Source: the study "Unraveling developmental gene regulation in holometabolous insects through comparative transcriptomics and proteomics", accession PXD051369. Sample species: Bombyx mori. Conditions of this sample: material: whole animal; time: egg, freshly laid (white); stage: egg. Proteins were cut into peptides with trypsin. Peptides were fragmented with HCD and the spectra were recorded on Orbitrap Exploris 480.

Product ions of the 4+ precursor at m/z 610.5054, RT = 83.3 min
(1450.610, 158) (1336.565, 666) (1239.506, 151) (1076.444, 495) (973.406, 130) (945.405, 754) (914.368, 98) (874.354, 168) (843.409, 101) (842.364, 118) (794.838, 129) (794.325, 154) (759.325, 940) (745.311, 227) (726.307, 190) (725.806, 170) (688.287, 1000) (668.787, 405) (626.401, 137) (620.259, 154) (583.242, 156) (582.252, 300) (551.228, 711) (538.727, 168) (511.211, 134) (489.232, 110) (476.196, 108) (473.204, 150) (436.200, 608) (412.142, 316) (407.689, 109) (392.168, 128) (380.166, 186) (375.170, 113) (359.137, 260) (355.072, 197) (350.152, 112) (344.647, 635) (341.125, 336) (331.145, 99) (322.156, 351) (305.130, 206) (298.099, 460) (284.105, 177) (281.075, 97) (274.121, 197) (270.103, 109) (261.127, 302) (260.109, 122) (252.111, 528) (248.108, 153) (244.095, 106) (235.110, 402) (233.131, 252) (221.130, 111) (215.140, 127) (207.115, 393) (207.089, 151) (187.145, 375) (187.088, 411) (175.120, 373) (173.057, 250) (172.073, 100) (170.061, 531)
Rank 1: GDWYAVC(cam)HNPYMWAHDTC(cam)R
P(correct): 0.99
Mods: carbamidomethylation on C7 and carbamidomethylation on C18
Explained intensity: 73%
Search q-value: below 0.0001
Order taken from the database: G1-D2, Y4-V6, C7-H8, T17-C18
Peak identities:
(1450.610, 158) [y11] (1336.565, 666) [y10] (1239.506, 151) [y9] (1076.444, 495) [y8] (973.406, 130) [n/a] (945.405, 754) [y7] (914.368, 98) [n/a] (874.354, 168) [y13++] (843.409, 101) [n/a] (842.364, 118) [n/a] (794.838, 129) [n/a] (794.325, 154) [n/a] (759.325, 940) [y6] (745.311, 227) [n/a] (726.307, 190) [y11++ isotope] (725.806, 170) [y11++] (688.287, 1000) [y5] (668.787, 405) [y10++] (626.401, 137) [n/a] (620.259, 154) [y9++] (583.242, 156) [y13+++] (582.252, 300) [n/a] (551.228, 711) [y4] (538.727, 168) [y8++] (511.211, 134) [int. VC(cam)HN] (489.232, 110) [n/a] (476.196, 108) [n/a] (473.204, 150) [y7++] (436.200, 608) [y3] (412.142, 316) [int. C(cam)HN] (407.689, 109) [n/a] (392.168, 128) [int. PYM] (380.166, 186) [y6++] (375.170, 113) [int. NPY] (359.137, 260) [b3] (355.072, 197) [n/a] (350.152, 112) [int. WY] (344.647, 635) [y5++] (341.125, 336) [b3-H2O] (331.145, 99) [a3] (322.156, 351) [int. WY-CO] (305.130, 206) [n/a] (298.099, 460) [int. C(cam)H] (284.105, 177) [n/a] (281.075, 97) [n/a] (274.121, 197) [n/a] (270.103, 109) [int. C(cam)H-CO] (261.127, 302) [int. PY] (260.109, 122) [int. VC(cam)] (252.111, 528) [int. HN] (248.108, 153) [n/a] (244.095, 106) [n/a] (235.110, 402) [int. YA] (233.131, 252) [int. PY-CO] (221.130, 111) [n/a] (215.140, 127) [n/a] (207.115, 393) [int. YA-CO] (207.089, 151) [n/a] (187.145, 375) [n/a] (187.088, 411) [n/a] (175.120, 373) [y1] (173.057, 250) [b2] (172.073, 100) [n/a] (170.061, 531) [n/a]